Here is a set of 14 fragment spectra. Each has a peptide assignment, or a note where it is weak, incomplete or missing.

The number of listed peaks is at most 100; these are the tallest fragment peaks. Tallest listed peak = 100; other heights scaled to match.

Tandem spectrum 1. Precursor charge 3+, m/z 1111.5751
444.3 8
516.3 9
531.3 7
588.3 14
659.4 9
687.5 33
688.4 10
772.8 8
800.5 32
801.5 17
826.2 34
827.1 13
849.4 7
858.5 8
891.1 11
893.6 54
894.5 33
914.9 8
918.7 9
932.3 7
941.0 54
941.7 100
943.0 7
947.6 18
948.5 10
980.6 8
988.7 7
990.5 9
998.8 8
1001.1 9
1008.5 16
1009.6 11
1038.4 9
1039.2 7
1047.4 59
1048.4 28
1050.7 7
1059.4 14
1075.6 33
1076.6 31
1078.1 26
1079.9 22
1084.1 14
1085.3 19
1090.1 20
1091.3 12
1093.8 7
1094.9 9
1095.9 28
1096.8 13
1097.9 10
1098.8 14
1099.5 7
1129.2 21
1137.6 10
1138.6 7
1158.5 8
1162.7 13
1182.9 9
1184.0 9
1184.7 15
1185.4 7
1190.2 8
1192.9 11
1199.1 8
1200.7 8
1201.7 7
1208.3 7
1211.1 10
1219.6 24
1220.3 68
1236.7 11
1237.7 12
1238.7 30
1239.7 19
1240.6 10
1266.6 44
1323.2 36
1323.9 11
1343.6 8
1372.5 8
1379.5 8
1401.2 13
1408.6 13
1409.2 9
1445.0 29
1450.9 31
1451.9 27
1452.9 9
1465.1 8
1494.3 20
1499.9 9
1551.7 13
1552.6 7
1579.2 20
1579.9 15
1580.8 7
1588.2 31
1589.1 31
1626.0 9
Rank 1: [TMT6plex]-DVSGVLFQ[Deamidated]YPDTEGK[TMT6plex]VEDFTELVER selected as M+1 0.75; else [TMT6plex]-DVSGVLFQYPDTEGK[TMT6plex]VEDFTELVER selected as M+2 0.10
The extra dalton could be deamidation or an isotope peak.
Peak labels under the best match: [(444.3, "b2"), (516.3, "y4"), (531.3, "b3"), (588.3, "b4"), (659.4, "a5"), (687.5, "b5"), (688.4, "b5 M+1"), (800.5, "b6"), (801.5, "b6 M+1"), (826.2, "y12^2+"), (893.6, "y7"), (894.5, "y7 M+1"), (932.3, "y14-H2O^2+"), (941.0, "y14^2+"), (947.6, "b7"), (948.5, "b7 M+1"), (998.8, "y15^2+"), (1008.5, "y8"), (1009.6, "y8 M+1"), (1047.4, "y16^2+"), (1137.6, "y9"), (1138.6, "y9 M+1"), (1162.7, "b17^2+"), (1220.3, "b18^2+"), (1236.7, "y10"), (1266.6, "y19^2+"), (1323.2, "y20^2+"), (1401.2, "y22^2+"), (1445.0, "y23^2+"), (1494.3, "y24^2+")]

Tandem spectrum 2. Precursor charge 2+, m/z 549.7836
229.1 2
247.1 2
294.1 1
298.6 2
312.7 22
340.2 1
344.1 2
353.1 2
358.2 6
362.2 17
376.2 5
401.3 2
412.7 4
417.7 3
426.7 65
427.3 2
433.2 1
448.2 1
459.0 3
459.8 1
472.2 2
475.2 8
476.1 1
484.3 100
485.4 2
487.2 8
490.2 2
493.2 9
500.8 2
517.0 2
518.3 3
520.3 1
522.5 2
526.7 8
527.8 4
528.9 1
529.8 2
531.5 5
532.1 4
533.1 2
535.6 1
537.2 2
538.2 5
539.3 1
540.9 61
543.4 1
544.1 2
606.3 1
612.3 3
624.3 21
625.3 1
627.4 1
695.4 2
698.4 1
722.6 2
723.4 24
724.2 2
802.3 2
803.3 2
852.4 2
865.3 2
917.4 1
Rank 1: [TMT6plex]-AADHVEDL 0.98
Calculated mass: 1097.5556 Da; Precursor mass error: -2.7 ppm
Peak labels: [(229.1, "y2-H2O"), (312.7, "b4^2+"), (344.1, "a2"), (358.2, "y3-H2O"), (362.2, "b5^2+"), (376.2, "y3"), (426.7, "b6^2+"), (475.2, "y4"), (476.1, "y4 M+1"), (484.3, "b7^2+"), (487.2, "b3"), (540.9, "precursor-H2O^2+"), (612.3, "y5"), (624.3, "b4"), (625.3, "b4 M+1"), (723.4, "b5"), (724.2, "b5 M+1"), (852.4, "b6")]

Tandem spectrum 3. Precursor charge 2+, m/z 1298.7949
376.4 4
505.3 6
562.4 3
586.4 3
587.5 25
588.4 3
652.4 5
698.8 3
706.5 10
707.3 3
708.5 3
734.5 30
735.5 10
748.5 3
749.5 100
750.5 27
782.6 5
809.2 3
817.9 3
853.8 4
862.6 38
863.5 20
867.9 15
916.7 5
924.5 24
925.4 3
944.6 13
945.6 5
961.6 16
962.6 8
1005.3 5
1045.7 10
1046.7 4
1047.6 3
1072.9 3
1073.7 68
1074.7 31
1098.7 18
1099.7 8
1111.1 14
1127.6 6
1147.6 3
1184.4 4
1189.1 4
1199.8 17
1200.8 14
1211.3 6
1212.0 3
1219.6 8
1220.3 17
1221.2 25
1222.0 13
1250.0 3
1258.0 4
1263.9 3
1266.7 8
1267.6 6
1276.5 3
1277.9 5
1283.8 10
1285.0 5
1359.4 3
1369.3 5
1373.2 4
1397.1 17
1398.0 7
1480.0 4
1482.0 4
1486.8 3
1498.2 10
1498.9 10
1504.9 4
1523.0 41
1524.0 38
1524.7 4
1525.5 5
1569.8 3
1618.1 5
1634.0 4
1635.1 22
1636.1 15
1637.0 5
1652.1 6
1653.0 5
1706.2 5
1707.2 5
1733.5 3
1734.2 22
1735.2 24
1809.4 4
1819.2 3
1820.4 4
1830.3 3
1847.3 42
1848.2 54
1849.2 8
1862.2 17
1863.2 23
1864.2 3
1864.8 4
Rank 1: [TMT6plex]-K[TMT6plex]FPLEPLITHVLPFEK[TMT6plex] selected as M+1 0.99
Calculated mass: 2594.5809 Da
Peak labels: [(376.4, "y1"), (505.3, "y2"), (587.5, "b1"), (588.4, "b1 M+1"), (652.4, "y3"), (706.5, "a2"), (734.5, "b2"), (735.5, "b2 M+1"), (749.5, "y4"), (750.5, "y4 M+1"), (862.6, "y5"), (863.5, "y5 M+1"), (867.9, "b11^2+"), (916.7, "a4"), (944.6, "b4 or y6-NH3"), (961.6, "y6"), (962.6, "y6 M+1"), (1005.3, "y15^2+"), (1045.7, "a5"), (1073.7, "b5"), (1074.7, "b5 M+1"), (1098.7, "y7"), (1099.7, "y7 M+1"), (1199.8, "y8"), (1200.8, "y8 M+1"), (1283.8, "b7"), (1285.0, "b7 M+1"), (1397.1, "b8"), (1398.0, "b8 M+1"), (1480.0, "b9-H2O"), (1498.2, "b9"), (1504.9, "y11-H2O"), (1523.0, "y11"), (1524.0, "y11 M+1"), (1618.1, "b10-NH3"), (1634.0, "y12-H2O"), (1635.1, "b10"), (1636.1, "b10 M+1"), (1652.1, "y12"), (1653.0, "y12 M+1"), (1734.2, "b11"), (1735.2, "b11 M+1"), (1819.2, "a12"), (1847.3, "b12"), (1848.2, "b12 M+1"), (1862.2, "y14"), (1863.2, "y14 M+1")]

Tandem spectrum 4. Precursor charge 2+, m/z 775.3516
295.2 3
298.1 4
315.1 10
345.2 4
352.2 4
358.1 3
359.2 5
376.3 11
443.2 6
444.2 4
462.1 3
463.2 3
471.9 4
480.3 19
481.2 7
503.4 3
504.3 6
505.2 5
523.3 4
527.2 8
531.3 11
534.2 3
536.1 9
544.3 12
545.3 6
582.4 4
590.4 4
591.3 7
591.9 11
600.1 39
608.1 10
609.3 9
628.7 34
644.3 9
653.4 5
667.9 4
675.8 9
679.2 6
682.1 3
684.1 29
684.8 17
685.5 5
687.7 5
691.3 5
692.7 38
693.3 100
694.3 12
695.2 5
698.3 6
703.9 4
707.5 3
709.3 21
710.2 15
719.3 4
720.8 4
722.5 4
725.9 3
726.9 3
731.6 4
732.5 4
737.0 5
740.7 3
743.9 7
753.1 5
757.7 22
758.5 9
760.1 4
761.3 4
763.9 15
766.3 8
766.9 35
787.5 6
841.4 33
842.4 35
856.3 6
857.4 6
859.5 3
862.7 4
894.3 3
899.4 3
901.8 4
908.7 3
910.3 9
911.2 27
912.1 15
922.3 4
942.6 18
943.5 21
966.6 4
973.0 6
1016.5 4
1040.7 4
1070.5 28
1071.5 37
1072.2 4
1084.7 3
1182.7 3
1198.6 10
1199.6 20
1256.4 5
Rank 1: [TMT6plex]-EGDYFTQQGEF 0.99
Calculated mass: 1548.6935 Da; Precursor mass error: -3.2 ppm; Protein: dolichyl-diphosphooligosaccharide--protein glycotransferase (Stt3b, A0ABK0L9F4)
Peak labels: [(295.2, "y2"), (352.2, "y3"), (359.2, "b1"), (463.2, "y4-NH3"), (480.3, "y4"), (481.2, "y4 M+1"), (531.3, "b3"), (591.3, "y5-NH3"), (608.1, "y5"), (691.3, "y6-H2O"), (694.3, "b4"), (695.2, "b4 M+1"), (709.3, "y6"), (766.3, "precursor-H2O^2+"), (841.4, "b5"), (942.6, "b6"), (1070.5, "b7"), (1198.6, "b8")]

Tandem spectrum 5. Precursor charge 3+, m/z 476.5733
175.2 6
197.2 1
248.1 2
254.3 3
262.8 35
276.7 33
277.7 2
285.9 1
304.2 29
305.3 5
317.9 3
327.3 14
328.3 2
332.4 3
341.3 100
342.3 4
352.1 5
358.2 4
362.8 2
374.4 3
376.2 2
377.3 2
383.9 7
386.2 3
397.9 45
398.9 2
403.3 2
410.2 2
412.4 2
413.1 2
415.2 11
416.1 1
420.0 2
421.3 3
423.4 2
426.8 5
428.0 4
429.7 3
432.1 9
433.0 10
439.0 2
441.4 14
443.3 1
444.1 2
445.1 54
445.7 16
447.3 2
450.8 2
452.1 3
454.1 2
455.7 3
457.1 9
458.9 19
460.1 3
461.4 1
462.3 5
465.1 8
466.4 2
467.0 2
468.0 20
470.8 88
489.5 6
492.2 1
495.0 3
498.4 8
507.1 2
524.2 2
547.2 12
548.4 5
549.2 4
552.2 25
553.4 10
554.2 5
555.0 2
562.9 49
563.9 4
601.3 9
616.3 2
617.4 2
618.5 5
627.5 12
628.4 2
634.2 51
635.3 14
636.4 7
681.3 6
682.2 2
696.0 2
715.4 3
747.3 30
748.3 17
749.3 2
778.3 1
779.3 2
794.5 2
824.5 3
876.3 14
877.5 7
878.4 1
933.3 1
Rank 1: [TMT6plex]-QGHELSNEER 0.99
Calculated mass: 1426.7004 Da; Precursor mass error: -1.6 ppm; Protein: 14-3-3 protein beta/alpha (Ywhab, P35213)
Peak labels: [(175.2, "y1"), (276.7, "b3^2+"), (304.2, "y2"), (341.3, "b4^2+"), (358.2, "b1"), (397.9, "b5^2+"), (415.2, "b2"), (416.1, "b2 M+1"), (432.1, "b6-H2O^2+"), (433.0, "y3"), (441.4, "b6^2+"), (470.8, "precursor-H2O^3+"), (547.2, "y4"), (548.4, "y4 M+1"), (552.2, "b3"), (562.9, "b8^2+"), (627.5, "b9^2+"), (634.2, "y5"), (635.3, "y5 M+1"), (681.3, "b4"), (682.2, "b4 M+1"), (747.3, "y6"), (748.3, "y6 M+1"), (876.3, "y7"), (877.5, "y7 M+1")]

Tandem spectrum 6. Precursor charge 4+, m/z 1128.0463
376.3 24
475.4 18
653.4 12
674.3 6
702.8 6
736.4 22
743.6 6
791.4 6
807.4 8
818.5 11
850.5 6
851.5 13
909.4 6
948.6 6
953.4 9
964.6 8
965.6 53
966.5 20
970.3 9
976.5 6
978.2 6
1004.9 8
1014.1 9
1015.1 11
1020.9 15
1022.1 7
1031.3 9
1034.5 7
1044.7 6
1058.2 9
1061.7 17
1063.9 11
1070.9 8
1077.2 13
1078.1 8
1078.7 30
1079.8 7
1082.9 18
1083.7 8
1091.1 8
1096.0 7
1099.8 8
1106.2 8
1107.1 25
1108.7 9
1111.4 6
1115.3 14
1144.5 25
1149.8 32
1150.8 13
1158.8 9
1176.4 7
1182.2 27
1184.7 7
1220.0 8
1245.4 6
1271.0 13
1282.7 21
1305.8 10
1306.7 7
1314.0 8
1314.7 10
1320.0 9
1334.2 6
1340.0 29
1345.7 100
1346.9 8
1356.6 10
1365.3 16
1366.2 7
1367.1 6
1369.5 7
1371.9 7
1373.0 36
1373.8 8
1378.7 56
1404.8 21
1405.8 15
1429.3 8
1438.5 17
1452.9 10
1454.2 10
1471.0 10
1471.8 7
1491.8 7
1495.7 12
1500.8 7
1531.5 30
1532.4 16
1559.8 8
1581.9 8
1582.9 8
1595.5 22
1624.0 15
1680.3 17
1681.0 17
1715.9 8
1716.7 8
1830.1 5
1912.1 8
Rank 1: [TMT6plex]-GILGYTEDQVVSC[Carbamidomethyl]DFNSNSHSSTFDAGAGIALNDNFVK[TMT6plex] selected as M+1 0.85; else anything else 0.15
Calculated mass: 4507.1644 Da
Peak labels: [(376.3, "y1"), (475.4, "y2"), (653.4, "b10^2+"), (736.4, "y4"), (851.5, "y5"), (948.6, "y6-NH3"), (953.4, "y25^3+"), (965.6, "y6"), (966.5, "y6 M+1"), (1058.2, "b17^2+"), (1078.7, "y7"), (1079.8, "y7 M+1"), (1144.5, "y30^3+"), (1149.8, "y8"), (1150.8, "y8 M+1"), (1158.8, "b19^2+"), (1271.0, "b21^2+"), (1305.8, "b10"), (1306.7, "b10 M+1"), (1371.9, "y24^2+"), (1404.8, "b11"), (1405.8, "b11 M+1"), (1429.3, "y25^2+ or b24-H2O^2+"), (1438.5, "b24^2+"), (1491.8, "b12"), (1495.7, "b25^2+"), (1531.5, "b26^2+"), (1559.8, "b27^2+"), (1595.5, "b28^2+"), (1624.0, "b29^2+"), (1680.3, "b30^2+"), (1715.9, "b31^2+ or y30^2+")]

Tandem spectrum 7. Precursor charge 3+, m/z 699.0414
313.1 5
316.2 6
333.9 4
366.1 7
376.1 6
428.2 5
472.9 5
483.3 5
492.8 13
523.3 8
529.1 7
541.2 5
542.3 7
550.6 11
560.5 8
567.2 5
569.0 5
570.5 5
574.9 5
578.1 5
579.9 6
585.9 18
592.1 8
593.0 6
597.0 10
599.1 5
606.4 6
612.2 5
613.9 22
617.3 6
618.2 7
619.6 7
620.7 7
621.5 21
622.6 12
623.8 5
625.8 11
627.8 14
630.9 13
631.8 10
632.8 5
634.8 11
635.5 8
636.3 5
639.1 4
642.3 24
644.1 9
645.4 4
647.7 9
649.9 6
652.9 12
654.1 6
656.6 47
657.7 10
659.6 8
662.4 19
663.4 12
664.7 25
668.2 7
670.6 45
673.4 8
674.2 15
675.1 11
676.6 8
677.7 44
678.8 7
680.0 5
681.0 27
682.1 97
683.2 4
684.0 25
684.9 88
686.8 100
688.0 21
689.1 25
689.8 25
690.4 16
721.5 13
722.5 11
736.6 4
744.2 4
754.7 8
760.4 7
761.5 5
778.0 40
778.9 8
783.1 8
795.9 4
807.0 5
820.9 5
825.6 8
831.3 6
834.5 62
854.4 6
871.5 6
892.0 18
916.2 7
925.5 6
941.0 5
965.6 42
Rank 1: [TMT6plex]-TVIQAEIDAAAELIDFF 0.90
Calculated mass: 2094.1088 Da; Precursor mass error: -3.1 ppm
Peak labels: [(313.1, "y2"), (428.2, "y3"), (523.3, "y4-H2O"), (541.2, "y4"), (550.6, "b8^2+"), (585.9, "b9^2+"), (621.5, "b10^2+"), (721.5, "b12^2+"), (778.0, "b13^2+"), (834.5, "b14^2+"), (871.5, "b6"), (892.0, "b15^2+"), (925.5, "y8"), (965.6, "b16^2+")]

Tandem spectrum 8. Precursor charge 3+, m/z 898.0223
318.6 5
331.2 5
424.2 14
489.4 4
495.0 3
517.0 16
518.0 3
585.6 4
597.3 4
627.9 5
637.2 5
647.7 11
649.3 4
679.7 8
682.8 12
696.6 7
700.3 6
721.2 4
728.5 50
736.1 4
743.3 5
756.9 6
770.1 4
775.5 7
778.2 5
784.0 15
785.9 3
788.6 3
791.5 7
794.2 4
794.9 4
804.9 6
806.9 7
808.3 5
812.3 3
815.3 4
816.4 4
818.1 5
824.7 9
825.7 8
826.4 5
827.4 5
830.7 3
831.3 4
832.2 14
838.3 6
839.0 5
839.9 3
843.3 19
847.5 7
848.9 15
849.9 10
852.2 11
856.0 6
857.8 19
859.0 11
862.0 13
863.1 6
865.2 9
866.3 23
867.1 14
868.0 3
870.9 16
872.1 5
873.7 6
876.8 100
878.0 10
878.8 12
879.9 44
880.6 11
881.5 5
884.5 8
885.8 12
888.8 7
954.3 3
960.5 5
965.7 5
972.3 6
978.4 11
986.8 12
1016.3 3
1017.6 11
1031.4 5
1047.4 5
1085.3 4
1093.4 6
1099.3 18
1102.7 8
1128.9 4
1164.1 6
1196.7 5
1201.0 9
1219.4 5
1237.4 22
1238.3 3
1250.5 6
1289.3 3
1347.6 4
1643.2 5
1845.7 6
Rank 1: [TMT6plex]-RC[Carbamidomethyl]DADADC[Carbamidomethyl]M[Oxidation]DGSDEEAC[Carbamidomethyl]GTGVR 0.99
Calculated mass: 2691.0468 Da; Precursor mass error: -0.6 ppm; Protein: Prolow-density lipoprotein receptor-related protein 1 (Lrp1, G3V928)
Peak labels: [(424.2, "b5^2+"), (517.0, "b7^2+"), (597.3, "b8^2+"), (649.3, "y6"), (728.5, "b10^2+"), (756.9, "b11^2+"), (831.3, "y8-H2O"), (832.2, "y8-NH3"), (847.5, "b5"), (848.9, "b13-H2O^2+"), (857.8, "b13^2+"), (878.8, "y16-H2O^2+"), (978.4, "y9"), (986.8, "b15^2+"), (1093.4, "y10"), (1102.7, "b17^2+"), (1201.0, "b20-H2O^2+"), (1237.4, "y12"), (1238.3, "y12 M+1"), (1845.7, "y17")]

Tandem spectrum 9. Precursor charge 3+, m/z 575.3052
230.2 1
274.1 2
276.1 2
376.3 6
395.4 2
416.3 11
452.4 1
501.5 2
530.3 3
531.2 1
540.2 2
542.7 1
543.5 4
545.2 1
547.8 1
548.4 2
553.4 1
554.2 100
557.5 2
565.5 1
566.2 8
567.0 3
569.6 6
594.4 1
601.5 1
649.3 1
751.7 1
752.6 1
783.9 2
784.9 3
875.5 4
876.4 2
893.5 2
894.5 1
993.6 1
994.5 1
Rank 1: [TMT6plex]-SNREDAVEAM[Oxidation]K[TMT6plex] 0.99
Calculated mass: 1722.8976 Da; Precursor mass error: -2.2 ppm
Peak labels: [(376.3, "y1"), (416.3, "b5^2+"), (501.5, "b7^2+"), (566.2, "b8^2+"), (875.5, "y6-H2O"), (876.4, "y6-H2O M+1")]

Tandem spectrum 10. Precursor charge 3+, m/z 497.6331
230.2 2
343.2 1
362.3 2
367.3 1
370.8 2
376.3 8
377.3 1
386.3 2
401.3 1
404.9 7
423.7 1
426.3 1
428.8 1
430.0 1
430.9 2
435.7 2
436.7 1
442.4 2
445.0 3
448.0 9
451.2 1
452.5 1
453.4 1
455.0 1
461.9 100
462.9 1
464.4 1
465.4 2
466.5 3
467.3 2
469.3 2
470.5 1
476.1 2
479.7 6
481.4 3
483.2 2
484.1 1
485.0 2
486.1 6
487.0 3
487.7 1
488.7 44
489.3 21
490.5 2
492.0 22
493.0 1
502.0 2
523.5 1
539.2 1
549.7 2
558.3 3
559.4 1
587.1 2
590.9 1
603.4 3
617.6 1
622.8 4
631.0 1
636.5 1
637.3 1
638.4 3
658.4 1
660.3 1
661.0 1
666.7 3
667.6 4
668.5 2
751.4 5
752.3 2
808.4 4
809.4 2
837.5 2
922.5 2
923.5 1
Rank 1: [TMT6plex]-FFINHNIK[TMT6plex] 0.99
Calculated mass: 1489.8811 Da; Precursor mass error: -2.4 ppm
Peak labels: [(445.0, "b5^2+"), (489.3, "y2"), (490.5, "y2 M+1"), (492.0, "precursor-H2O^3+"), (603.4, "y3"), (751.4, "b4"), (752.3, "b4 M+1")]

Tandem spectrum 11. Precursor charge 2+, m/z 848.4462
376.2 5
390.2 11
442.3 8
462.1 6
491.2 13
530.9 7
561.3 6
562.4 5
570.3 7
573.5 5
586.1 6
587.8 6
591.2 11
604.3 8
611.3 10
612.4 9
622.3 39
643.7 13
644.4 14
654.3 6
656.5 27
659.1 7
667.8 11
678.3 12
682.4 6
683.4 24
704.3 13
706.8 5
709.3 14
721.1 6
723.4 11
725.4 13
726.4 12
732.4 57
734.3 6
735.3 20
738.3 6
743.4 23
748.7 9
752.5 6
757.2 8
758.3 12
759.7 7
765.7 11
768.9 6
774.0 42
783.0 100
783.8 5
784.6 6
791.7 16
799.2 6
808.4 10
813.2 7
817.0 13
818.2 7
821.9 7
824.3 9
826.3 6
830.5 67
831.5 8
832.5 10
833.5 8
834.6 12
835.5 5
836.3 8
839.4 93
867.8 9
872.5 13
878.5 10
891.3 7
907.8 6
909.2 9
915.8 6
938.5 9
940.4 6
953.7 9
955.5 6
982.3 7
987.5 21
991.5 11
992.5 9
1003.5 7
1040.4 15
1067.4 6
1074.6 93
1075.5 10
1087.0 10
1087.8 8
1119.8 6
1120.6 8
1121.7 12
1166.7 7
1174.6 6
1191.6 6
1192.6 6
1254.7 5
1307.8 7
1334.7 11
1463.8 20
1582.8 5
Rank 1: [TMT6plex]-VLTLSEDSPYETL 0.99
Calculated mass: 1694.8817 Da; Precursor mass error: -2.3 ppm
Peak labels: [(442.3, "b2"), (604.3, "y5-H2O"), (622.3, "y5"), (656.5, "b4"), (709.3, "y6"), (725.4, "b5-H2O"), (743.4, "b5"), (824.3, "y7"), (839.4, "precursor-H2O^2+"), (872.5, "b6"), (987.5, "b7"), (1040.4, "y9"), (1074.6, "b8"), (1075.5, "b8 M+1"), (1254.7, "y11"), (1334.7, "b10"), (1463.8, "b11")]

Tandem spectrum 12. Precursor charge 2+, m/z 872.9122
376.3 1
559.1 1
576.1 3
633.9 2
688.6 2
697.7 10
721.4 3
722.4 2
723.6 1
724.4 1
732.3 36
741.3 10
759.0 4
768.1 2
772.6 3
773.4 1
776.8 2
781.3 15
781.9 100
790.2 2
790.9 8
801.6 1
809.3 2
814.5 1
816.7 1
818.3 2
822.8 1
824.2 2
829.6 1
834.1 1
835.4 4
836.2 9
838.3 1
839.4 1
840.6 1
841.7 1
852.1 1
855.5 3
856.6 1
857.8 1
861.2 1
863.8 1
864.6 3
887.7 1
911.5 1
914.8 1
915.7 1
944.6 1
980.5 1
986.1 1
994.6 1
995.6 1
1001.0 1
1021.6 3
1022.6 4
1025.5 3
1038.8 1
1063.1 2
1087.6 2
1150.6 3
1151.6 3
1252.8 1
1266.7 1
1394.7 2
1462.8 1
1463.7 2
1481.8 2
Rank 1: [TMT6plex]-FC[Carbamidomethyl]ALNWEDQSVF 0.75; else anything else 0.25
Peak labels: [(721.4, "b4"), (835.4, "b5"), (1021.6, "b6"), (1150.6, "b7")]

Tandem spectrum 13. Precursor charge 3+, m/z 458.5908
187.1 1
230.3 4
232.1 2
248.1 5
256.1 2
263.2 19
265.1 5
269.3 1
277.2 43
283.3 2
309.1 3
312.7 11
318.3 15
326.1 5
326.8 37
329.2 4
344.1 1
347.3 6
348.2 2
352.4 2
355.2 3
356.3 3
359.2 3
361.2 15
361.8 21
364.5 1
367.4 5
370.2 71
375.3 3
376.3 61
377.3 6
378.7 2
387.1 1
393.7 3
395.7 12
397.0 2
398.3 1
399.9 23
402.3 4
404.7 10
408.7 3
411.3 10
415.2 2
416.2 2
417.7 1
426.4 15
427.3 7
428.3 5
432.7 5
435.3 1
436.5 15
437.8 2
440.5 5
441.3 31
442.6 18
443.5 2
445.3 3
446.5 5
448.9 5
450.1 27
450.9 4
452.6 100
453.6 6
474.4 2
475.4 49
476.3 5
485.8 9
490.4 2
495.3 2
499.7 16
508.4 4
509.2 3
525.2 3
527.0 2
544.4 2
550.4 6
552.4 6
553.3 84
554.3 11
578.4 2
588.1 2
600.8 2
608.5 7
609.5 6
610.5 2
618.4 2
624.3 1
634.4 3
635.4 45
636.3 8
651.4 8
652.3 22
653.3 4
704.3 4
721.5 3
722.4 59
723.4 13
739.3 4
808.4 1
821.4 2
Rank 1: [TMT6plex]-EGHVSC[Carbamidomethyl]VK[TMT6plex] 0.99
Calculated mass: 1372.7539 Da; Precursor mass error: -2.4 ppm; Protein: Myotrophin (Mtpn, P62775)
Peak labels: [(277.2, "b3^2+"), (326.8, "b4^2+"), (359.2, "b1"), (361.2, "b5-H2O^2+"), (361.8, "y4^2+"), (370.2, "b5^2+"), (376.3, "y1"), (377.3, "y1 M+1"), (411.3, "y5^2+"), (416.2, "b2"), (441.3, "b6-H2O^2+"), (450.1, "b6^2+"), (452.6, "precursor-H2O^3+"), (475.4, "y2"), (476.3, "y2 M+1"), (499.7, "b7^2+"), (508.4, "y7^2+"), (553.3, "b3"), (554.3, "b3 M+1"), (635.4, "y3"), (636.3, "y3 M+1"), (652.3, "b4"), (653.3, "b4 M+1"), (722.4, "y4"), (723.4, "y4 M+1"), (739.3, "b5")]

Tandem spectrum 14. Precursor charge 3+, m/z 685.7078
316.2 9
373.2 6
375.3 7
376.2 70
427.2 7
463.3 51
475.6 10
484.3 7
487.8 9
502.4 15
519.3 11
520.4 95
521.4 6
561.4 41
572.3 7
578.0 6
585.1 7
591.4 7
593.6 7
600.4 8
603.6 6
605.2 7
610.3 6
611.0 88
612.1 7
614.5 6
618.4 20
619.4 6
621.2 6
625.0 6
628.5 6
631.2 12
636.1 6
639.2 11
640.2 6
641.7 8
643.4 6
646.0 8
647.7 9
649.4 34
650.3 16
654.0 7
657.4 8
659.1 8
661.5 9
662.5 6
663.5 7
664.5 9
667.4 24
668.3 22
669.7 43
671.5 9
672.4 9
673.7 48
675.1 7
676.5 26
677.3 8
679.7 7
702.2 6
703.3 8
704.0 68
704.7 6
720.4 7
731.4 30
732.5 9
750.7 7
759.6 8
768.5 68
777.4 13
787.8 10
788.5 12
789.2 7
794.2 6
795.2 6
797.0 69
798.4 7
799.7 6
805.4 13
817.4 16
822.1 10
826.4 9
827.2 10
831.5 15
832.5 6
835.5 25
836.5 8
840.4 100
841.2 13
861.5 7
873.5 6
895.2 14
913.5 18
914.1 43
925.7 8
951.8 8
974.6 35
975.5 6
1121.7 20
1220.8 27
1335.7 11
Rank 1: [TMT6plex]-QLFIGGEFVDAEGSK[TMT6plex] 0.99
Calculated mass: 2054.1090 Da; Precursor mass error: -3.6 ppm; Protein: Cytosolic 10-formyltetrahydrofolate dehydrogenase (Aldh1l1, P28037)
Peak labels: [(376.2, "y1"), (463.3, "y2"), (487.8, "b7^2+"), (502.4, "y3-H2O"), (520.4, "y3"), (521.4, "y3 M+1"), (561.4, "b8^2+"), (600.4, "b3-H2O"), (611.0, "b9^2+"), (618.4, "b3"), (619.4, "b3 M+1"), (649.4, "y4"), (650.3, "y4 M+1"), (704.0, "b11^2+"), (720.4, "y5"), (731.4, "b4"), (732.5, "b4 M+1"), (768.5, "b12^2+"), (788.5, "b5"), (797.0, "b13^2+"), (817.4, "y6-H2O"), (831.5, "b14-H2O^2+"), (835.5, "y6"), (836.5, "y6 M+1"), (840.4, "b14^2+"), (974.6, "b7"), (975.5, "b7 M+1"), (1121.7, "b8"), (1220.8, "b9"), (1335.7, "b10")]

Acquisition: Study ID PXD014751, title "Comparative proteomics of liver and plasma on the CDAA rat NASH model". Derived from Rattus norvegicus. The sample: strain: Han Wistar (RjHan:WI); time: 12 weeks on diet; diet: CDAA and CSAA animals mixed in one TMT plex. Digestion protease: trypsin. MS instrument: Orbitrap Fusion Lumos | fragmentation: CID. MS2 resolution: low (0.5 m/z tolerance).